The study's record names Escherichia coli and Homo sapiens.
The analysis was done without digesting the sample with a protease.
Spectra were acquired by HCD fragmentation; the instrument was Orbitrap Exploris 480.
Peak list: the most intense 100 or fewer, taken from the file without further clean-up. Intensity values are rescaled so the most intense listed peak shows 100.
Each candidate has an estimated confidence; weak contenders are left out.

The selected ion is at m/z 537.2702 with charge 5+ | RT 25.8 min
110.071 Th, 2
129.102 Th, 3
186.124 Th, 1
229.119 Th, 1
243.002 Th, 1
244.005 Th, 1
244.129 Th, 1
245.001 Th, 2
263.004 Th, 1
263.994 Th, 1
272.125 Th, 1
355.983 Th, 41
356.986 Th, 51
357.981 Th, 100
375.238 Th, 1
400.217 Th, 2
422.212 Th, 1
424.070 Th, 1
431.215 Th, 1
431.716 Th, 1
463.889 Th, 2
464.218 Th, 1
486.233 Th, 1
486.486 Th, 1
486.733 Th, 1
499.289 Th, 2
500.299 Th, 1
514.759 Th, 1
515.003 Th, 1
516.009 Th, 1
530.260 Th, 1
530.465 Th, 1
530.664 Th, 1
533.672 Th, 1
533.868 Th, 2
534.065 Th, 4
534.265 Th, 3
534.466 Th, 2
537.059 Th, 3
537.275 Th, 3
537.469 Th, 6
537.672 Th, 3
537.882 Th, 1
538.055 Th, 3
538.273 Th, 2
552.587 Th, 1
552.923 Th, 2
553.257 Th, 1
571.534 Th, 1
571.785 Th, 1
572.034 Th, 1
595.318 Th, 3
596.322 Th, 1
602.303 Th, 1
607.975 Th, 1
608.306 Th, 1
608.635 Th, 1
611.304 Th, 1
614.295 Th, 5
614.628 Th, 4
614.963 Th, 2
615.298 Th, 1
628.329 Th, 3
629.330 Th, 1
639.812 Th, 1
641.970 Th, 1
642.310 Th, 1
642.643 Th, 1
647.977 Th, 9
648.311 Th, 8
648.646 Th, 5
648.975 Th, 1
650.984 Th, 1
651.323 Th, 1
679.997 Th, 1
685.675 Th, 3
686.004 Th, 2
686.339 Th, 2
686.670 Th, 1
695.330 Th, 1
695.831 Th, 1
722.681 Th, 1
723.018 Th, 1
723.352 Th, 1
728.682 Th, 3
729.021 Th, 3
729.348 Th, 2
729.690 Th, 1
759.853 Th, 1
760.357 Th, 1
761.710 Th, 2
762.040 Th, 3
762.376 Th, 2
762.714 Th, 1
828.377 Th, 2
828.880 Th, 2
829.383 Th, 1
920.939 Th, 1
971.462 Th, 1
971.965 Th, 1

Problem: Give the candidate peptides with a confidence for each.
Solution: KDGVVEITGKHEERQDEHGYISR - high, 99%

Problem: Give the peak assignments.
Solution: 110.07 is immonium H, 244.13 is b2, 375.24 is y3, 400.22 is b4, 422.21 is y7-H2O^2+, 431.22 is y7^2+, 431.72 is y7^2+ isotope, 463.89 is y11^3+, 499.29 is b5, 533.67 is prec-H2O^5+, 533.87 is prec-NH3^5+, 534.07 is prec-NH3^5+ isotope, 534.27 is prec-NH3^5+ 2nd isotope, 534.47 is prec-NH3^5+ 3rd isotope, 552.59 is y13^3+, 552.92 is y13^3+ isotope, 553.26 is y13^3+ 2nd isotope, 595.32 is y5, 596.32 is y5 isotope, 607.98 is b16^3+, 608.31 is b16^3+ isotope, 608.64 is b16^3+ 2nd isotope, 611.30 is b6-NH3, 614.30 is y15^3+, 614.63 is y15^3+ isotope, 614.96 is y15^3+ 2nd isotope, 615.30 is y15^3+ 3rd isotope, 628.33 is b6, 629.33 is b6 isotope, 647.98 is y16^3+, 648.31 is y16^3+ isotope, 648.65 is y16^3+ 2nd isotope, 648.98 is y16^3+ 3rd isotope, 650.98 is b17^3+, 651.32 is b17^3+ isotope, 685.68 is y17^3+, 686.00 is y17^3+ isotope, 686.34 is y17^3+ 2nd isotope, 686.67 is y17^3+ 3rd isotope, 695.33 is y11^2+, 695.83 is y11^2+ isotope, 728.68 is y18^3+, 729.02 is y18^3+ isotope, 729.35 is y18^3+ 2nd isotope, 759.85 is y12^2+, 760.36 is y12^2+ isotope, 761.71 is y19^3+, 762.04 is y19^3+ isotope, 762.38 is y19^3+ 2nd isotope, 762.71 is y19^3+ 3rd isotope, 828.38 is y13^2+, 828.88 is y13^2+ isotope, 829.38 is y13^2+ 2nd isotope, 920.94 is y15^2+, 971.46 is y16^2+, 971.97 is y16^2+ isotope